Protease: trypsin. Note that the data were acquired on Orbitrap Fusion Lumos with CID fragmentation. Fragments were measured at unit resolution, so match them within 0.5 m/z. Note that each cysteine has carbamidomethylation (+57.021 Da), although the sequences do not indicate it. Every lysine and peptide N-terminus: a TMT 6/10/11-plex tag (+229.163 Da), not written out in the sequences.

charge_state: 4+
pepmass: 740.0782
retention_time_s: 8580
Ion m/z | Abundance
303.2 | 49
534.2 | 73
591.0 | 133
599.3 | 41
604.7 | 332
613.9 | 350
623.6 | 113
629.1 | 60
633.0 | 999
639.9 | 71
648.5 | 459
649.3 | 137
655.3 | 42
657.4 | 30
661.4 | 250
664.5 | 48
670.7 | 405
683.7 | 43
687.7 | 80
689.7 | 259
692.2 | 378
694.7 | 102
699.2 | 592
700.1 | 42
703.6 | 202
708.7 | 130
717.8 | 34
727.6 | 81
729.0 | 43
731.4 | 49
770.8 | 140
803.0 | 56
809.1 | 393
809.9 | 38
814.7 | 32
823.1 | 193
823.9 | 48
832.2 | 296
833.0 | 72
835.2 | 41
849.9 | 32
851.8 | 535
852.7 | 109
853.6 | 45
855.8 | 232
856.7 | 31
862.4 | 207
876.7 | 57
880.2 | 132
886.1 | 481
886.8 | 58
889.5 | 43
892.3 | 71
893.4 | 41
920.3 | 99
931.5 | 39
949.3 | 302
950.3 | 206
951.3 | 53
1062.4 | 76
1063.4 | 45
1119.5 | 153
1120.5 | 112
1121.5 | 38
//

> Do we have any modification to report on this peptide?
No, nothing to report.

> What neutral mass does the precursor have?
2956.284 Da. Working: subtract the proton mass 1.00728 from the m/z, then multiply by 4.

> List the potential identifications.
NWRPGQPDDWYGHGLGGGEDCAHF
Confidence: very strong, 99%

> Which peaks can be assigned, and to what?
303.2 y2, 534.2 y4, 591.0 b8^2+, 613.9 b13^3+, 629.1 y12^2+, 633.0 b14^3+, 648.5 b9^2+, 657.4 y13^2+, 670.7 b15^3+, 689.7 b16^3+, 708.7 b17^3+, 727.6 b18^3+, 770.8 b19^3+, 809.1 b20^3+, 823.1 b11^2+ or y15-18^2+, 832.2 y15^2+, 835.2 y7, 851.8 b12^2+, 862.4 b21^3+, 886.1 b22^3+, 889.5 y16^2+, 892.3 y8, 893.4 y8 13C, 920.3 b13^2+, 949.3 y9, 950.3 y9 13C, 1062.4 y10, 1063.4 y10 13C, 1119.5 y11, 1120.5 y11 13C

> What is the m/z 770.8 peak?
You are looking at b19^3+ at m/z 770.8, which corresponds to the first 19 residues (NWRPGQPDDWYGHGLGGGE), charge 3+.

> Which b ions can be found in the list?
b8, b9, b12, b13, b14, b15, b16, b17, b18, b19, b20, b21 and b22.

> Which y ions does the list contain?
y2, y4, y7, y8, y9, y10, y11, y12, y13, y15 and y16.